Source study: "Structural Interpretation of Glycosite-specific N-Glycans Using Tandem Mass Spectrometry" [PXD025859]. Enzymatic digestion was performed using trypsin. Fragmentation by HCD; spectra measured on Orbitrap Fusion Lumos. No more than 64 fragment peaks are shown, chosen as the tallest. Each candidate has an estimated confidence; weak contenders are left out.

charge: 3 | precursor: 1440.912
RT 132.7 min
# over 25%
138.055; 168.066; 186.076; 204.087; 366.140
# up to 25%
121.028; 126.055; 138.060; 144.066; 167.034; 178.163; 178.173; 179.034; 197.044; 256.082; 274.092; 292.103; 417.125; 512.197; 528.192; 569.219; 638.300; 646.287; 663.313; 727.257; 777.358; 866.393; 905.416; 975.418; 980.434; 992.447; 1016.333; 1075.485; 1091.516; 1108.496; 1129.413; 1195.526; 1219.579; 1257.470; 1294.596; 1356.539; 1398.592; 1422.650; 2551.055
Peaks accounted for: none
Assignment: unknown
Precursor neutral mass: 4319.714 Da